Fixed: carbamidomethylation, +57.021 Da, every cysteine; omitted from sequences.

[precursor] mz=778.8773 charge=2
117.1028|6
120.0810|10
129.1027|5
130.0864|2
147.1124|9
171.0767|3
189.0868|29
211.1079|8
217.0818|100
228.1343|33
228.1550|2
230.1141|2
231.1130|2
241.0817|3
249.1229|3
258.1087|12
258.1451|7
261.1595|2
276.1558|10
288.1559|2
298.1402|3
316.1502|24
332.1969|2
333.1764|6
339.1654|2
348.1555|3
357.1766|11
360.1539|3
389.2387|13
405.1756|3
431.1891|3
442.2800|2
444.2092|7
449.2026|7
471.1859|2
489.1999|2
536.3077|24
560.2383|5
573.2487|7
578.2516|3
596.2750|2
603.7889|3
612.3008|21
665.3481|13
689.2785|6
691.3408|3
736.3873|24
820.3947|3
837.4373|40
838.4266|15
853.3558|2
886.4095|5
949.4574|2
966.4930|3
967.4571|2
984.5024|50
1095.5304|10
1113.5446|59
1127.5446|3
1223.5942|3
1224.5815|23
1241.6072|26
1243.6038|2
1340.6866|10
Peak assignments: 147.1124 y1, 276.1558 y2, 389.2387 y3, 536.3077 y4, 665.3481 y5, 736.3873 y6, 837.4373 y7, 984.5024 y8, 1113.5446 y9, 1241.6072 y10, 217.0818 b2, 316.1502 b3, 444.2092 b4, 573.2487 b5, 129.1027 y1-18, 130.0864 y1-17, 258.1451 y2-18, 966.4930 y8-18, 1095.5304 y9-18, 1223.5942 y10-18, 1224.5815 y10-17, 612.3008 y10-18^2, 298.1402 b3-18, 189.0868 a2, 288.1559 a3, 228.1343 int VQ, 230.1141 int QE-28, 231.1130 int FT-18, 249.1229 int FT, 258.1087 int QE, 261.1595 int FL, 339.1654 int EVQ-18, 348.1555 int AEF, 357.1766 int EVQ, 405.1756 int QEF, 449.2026 int EFTA, 120.0810 imm. F
Leading candidate: SEVQEFTAEFLEK (secure)
PTMs: none
Chemical formula: C70H105N15O25
Monoisotopic mass: 1555.7406 Da
Precursor mass error: -0.4 ppm
Cleavages seen: 11 of 12
Species: Homo sapiens
Residues the ladder does not order: S1-E2

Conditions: Sample species: Homo sapiens. The sample: run type: fraction series; strain: Hep3B; material: cells; health: hepatocellular carcinoma; method: Q Exactive, data-dependent LC-MS/MS; fraction: fraction 24. Frag. method: HCD.